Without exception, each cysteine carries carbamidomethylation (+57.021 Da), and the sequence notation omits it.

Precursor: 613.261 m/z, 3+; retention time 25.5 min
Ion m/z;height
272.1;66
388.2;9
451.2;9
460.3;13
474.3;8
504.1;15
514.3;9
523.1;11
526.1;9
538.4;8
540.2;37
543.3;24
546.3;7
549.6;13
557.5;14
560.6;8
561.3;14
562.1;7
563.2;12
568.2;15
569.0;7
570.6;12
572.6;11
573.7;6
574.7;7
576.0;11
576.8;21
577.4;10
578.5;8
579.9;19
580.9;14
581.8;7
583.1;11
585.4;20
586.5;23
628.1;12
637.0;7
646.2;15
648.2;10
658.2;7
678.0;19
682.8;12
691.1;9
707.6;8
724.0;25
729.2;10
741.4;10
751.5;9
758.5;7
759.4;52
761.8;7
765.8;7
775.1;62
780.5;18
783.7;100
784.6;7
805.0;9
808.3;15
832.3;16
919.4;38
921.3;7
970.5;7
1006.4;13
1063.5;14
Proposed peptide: KEDGDTICSGPGM(+15.99)SDPR (prob. 99%)
Calculated monoisotopic mass: 1836.7618 Da | Matched intensity: 47% | Source protein: CLIP-associating protein 2 (Clasp2, Q8BRT1)
Annotated peaks: 783.7 b(15)++ | 272.1 y(2) | 775.1 y(7) | 759.4 b(7) | 919.4 y(9) or b(8) | 540.2 y(10)++ | 832.3 y(8) or b(16)++ | 504.1 b(9)++ | 646.2 b(6) | 1063.5 b(10) | 460.3 y(9)++ or b(8)++ | 1006.4 b(9) | 682.8 b(13)++ | 451.2 b(8)-H2O++ or y(9)-H2O++ | 388.2 y(7)++ | 474.3 y(4)

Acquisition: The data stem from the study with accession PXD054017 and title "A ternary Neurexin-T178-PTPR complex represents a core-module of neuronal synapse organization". The study's record names Mus musculus and Rattus norvegicus. Sample details: material: brain membrane fraction; treatment: affinity purification with anti-NRX3; method: Orbitrap Elite, CID top10. The protein sample was treated with trypsin for digestion. Fragment m/z values are accurate only to about 0.5.